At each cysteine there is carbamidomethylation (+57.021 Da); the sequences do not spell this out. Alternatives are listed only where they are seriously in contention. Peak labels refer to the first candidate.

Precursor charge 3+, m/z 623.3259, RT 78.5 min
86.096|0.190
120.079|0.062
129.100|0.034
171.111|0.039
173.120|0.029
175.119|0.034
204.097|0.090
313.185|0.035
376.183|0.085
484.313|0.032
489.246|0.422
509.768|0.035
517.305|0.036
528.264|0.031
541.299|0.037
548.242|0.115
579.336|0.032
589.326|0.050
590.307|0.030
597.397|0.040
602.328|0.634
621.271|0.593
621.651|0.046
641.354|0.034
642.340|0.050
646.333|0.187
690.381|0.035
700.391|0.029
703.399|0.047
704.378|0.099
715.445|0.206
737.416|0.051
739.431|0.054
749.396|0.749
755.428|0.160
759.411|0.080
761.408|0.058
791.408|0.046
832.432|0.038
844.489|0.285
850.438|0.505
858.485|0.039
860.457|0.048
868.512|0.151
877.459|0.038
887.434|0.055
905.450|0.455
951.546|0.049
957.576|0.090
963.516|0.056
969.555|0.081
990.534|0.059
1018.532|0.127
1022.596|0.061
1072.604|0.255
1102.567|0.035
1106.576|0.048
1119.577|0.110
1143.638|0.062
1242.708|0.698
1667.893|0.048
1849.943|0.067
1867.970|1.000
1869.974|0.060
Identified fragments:
1867.970 → prec+
749.396 → y6+
602.328 → y5+
850.438 → y7+
905.450 → b8+
489.246 → y4+
86.096 → immonium L/I
1018.532 → b9+
1119.577 → b10+
704.378 → b6+
120.079 → immonium F
990.534 → a9+
963.516 → y8+
887.434 → b8-H2O+
791.408 → b7+
877.459 → a8+
832.432 → y7-H2O+
690.381 → b12++
509.768 → b9++
1102.567 → b10-NH3+
175.119 → y1+
Likeliest peptide: YRIGVDSNLTFLDAQR [99%]
Molecular formula: C82H130N24O26 | Monoisotopic mass: 1866.9588 Da | Precursor error: -1.6 ppm | Matched intensity: 52% | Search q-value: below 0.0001 | Order not shown by the fragments: Y1-D6, D13-Q15
Probable co-eluting peptide: LAQVETLLTAGQ/2 at m/z 622.35, with y2+ 204.097, y4+ 376.183, b5+ 541.299, y7+ 703.399, b7+ 755.428, b8+ 868.512

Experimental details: The sample analysed here came from Pseudomonas fluorescens. Experimental condition: material: cells; medium: BHI broth; time: 24 h growth; extract: whole-cell lysate, tryptic digest. Proteolysis was carried out with trypsin. Measurements were performed with TripleTOF 6600 as the instrument.